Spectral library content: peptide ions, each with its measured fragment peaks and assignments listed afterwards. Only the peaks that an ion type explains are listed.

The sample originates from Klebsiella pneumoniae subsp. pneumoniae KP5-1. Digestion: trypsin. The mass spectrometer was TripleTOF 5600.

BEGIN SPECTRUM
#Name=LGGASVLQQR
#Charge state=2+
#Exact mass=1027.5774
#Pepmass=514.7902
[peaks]
431.2385 ; intensité 32 [y3]
544.3076 ; intensité 39 [y4]
643.3864 ; intensité 29 [y5]
730.4122 ; intensité 39 [y6]
858.4698 ; intensité 39 [y8]
915.4990 ; intensité 100 [y9]
END SPECTRUM
Estimated confidence: 99%

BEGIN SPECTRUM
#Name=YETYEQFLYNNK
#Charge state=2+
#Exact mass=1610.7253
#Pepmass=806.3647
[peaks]
265.1192 ; intensité 100 [a2]
293.1095 ; intensité 73 [b2]
357.1826 ; intensité 23 [y3-H2O]
394.1555 ; intensité 62 [b3]
522.2101 ; intensité 34 [int TYEQ]
538.2673 ; intensité 78 [y4]
557.2227 ; intensité 22 [b4]
651.3315 ; intensité 45 [y5]
1055.5084 ; intensité 67 [y8]
1074.4547 ; intensité 34 [b8]
1218.5295 ; intensité 34 [y9]
1319.6141 ; intensité 67 [y10]
END SPECTRUM
Estimated confidence: 99%